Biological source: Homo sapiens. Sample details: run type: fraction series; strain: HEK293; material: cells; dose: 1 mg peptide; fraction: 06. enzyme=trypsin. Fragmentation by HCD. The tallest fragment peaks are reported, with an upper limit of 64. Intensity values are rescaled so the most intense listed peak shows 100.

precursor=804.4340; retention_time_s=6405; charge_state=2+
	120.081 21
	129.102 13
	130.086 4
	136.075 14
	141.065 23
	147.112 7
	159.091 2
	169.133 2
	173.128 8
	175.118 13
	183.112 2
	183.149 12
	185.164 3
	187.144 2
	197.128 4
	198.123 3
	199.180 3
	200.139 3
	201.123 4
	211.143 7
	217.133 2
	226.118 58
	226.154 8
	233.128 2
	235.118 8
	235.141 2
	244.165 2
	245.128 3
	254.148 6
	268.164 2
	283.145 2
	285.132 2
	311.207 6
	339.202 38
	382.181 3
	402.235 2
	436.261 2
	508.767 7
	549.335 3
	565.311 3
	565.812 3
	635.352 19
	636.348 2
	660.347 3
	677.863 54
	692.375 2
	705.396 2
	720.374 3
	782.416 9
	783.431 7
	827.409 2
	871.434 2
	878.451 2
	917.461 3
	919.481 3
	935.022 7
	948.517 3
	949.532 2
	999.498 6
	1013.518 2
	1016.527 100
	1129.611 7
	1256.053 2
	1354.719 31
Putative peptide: [+43.0058]-PIPQIPHFPVYTR
Reliability: firm
Formula: C77H114N20O18
Calculated monoisotopic mass: 1606.8620 Da
Share of listed intensity explained: 79%
Cleavages seen: 8 of 12
Protein: Endoribonuclease Dicer (DICER1, Q9UPY3)
Protein's organism: Homo sapiens
Neutral mass: 1606.853 Da
Explained peaks:
F immonium: 120.081
Y immonium: 136.075
b1+: 141.065
internal PV-CO: 169.133
y1+: 175.118
internal IP-CO: 183.149
internal PV: 197.128
internal PQ-CO: 198.123
internal IP: 211.143
internal FP-CO: 217.133
internal PQ: 226.118
a2+: 226.154
internal PH: 235.118
internal FP: 245.128
b2+: 254.148
internal HF: 285.132
internal IPQ: 339.202
y8++: 508.767
y9++: 565.311
y9++ iso1: 565.812
y5+: 635.352
y11++: 677.863
y6+: 782.416
y7+: 919.481
y8-NH3+: 999.498
y8+: 1016.527
y9+: 1129.611
y11+: 1354.719